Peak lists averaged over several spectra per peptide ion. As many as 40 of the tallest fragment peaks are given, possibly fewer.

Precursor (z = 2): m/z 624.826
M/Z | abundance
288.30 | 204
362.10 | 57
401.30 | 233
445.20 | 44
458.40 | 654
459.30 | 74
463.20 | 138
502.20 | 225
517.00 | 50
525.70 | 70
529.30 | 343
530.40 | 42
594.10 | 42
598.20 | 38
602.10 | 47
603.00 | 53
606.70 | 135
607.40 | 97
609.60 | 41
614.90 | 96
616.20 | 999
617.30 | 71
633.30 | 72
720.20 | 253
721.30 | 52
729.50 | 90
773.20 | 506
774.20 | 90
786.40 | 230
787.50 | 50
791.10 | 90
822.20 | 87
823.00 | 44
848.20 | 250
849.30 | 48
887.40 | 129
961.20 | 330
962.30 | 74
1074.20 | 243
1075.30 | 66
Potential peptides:
#1 VMCEGSLQILR (confidence 98%)
Molecular formula: C52H93N15O16S2
Monoisotopic mass: 1247.6366 Da
Intensity explained: 67%
Bonds covered: 7 of 10
Taxon: Rattus norvegicus
Fragment annotation:
288.30,y2+
401.30,y3+
445.20,b4-H2O+
458.40,y8++
463.20,b4+
502.20,b5-H2O+
529.30,y4+
530.40,y4+ 13C
607.40,b6+
616.20,parent-H2O++
720.20,b7+
721.30,b7+ 13C
729.50,y6+
786.40,y7+
787.50,y7+ 13C
848.20,b8+
849.30,b8+ 13C
961.20,b9+
962.30,b9+ 13C

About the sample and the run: Taxonomy: Rattus norvegicus. Fragmentation by CID. Fragments were measured at unit resolution, so match them within 0.5 m/z.